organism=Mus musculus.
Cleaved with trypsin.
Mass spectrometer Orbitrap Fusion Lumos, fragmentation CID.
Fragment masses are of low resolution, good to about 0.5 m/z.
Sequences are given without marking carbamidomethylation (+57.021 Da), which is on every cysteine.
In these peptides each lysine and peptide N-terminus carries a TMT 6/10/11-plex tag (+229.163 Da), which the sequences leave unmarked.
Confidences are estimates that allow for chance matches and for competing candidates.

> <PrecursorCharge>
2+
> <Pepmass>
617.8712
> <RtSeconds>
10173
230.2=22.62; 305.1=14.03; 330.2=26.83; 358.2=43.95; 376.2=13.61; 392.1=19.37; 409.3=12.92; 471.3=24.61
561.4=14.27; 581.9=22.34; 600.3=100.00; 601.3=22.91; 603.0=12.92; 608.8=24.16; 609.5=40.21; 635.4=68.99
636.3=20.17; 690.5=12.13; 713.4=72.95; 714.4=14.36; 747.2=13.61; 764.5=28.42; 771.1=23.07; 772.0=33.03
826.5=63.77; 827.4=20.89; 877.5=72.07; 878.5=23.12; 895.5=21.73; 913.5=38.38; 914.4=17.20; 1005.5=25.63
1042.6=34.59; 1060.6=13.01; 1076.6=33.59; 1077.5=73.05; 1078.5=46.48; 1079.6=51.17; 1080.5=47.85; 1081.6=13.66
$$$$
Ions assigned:
ion	m/z
y(3) +SFR	409.3
y(5) +IL	635.4
y(6) +E	764.5
y(7) +L	877.5
b(1) +Q	358.2
b(2) +L	471.3
b(3) +E	600.3
b(4) +I	713.4
b(5) +L	826.5
b(6) +S	913.5
b(7) +F	1060.6
y(2)-NH3	305.1
y(3)-NH3	392.1
b(6)-H2O	895.5
b(7)-H2O	1042.6
a(1)	330.2
precursor-H2O^2	608.8
b(3) M+1	601.3
y(5) M+1	636.3
b(4) M+1	714.4
b(5) M+1	827.4
y(7) M+1	878.5
b(6) M+1	914.4
Putative IDs:
  QLEILSFR - 99%
PTMs: only the fixed ones | Theoretical neutral mass: 1233.7284 Da | Precursor mass error: -0.5 ppm | Matched intensity: 62% | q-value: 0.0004 | Organism: Mus musculus